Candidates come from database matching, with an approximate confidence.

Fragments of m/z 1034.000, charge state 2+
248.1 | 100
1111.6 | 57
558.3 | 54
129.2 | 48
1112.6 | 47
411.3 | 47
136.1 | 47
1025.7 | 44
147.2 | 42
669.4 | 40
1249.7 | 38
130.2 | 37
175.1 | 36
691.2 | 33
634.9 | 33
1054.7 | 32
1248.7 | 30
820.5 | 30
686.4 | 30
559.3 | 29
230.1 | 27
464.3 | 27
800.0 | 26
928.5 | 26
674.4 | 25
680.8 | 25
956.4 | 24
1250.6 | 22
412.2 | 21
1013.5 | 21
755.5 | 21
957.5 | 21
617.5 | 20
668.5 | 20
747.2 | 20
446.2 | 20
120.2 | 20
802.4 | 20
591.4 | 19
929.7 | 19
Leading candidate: SGFGDLNQHGPASIQFYTK, 99%
Modifications: none
Chemical formula: C93H135N25O29
Monoisotopic mass: 2065.9858 Da
Matched intensity: 68%
Backbone bonds with an ion: 13 of 18
From protein: methylmalonate-semialdehyde dehydrogenase (CoA acylating) (mmsA, I7F8Q0)
Organism: Mycolicibacterium smegmatis
Observed mass: 2065.985 Da
Order not shown by the fragments: S1-D5, L6-N7
Peak identities:
| m/z | ion |
|---|---|
| 120.2 | imm F |
| 129.2 | y1-H2O |
| 136.1 | imm Y |
| 147.2 | y1 |
| 230.1 | y2-H2O |
| 248.1 | y2 |
| 411.3 | y3 |
| 446.2 | b5-H2O |
| 464.3 | b5 |
| 558.3 | y4 |
| 591.4 | b12++ |
| 634.9 | b13++ |
| 669.4 | y5-NH3 |
| 674.4 | b7-NH3 |
| 686.4 | y5 |
| 691.2 | b7 |
| 755.5 | b15++ |
| 802.4 | b8-NH3 |
| 956.4 | b9 |
| 957.5 | y8 |
| 1013.5 | b10 |
| 1054.7 | y9 |
| 1111.6 | y10 |
| 1112.6 | y10 isotope |
| 1248.7 | y11 |

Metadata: Taxon: Mycolicibacterium smegmatis. Sample conditions: material: whole cells; medium: Middlebrook 7H9; time: mid-exponential phase (OD600 0.8); genotype: nagA deletion mutant. Enzymatic digestion was performed using trypsin. Data acquired on Orbitrap Fusion. Expect fragment mass errors of up to 0.5 m/z.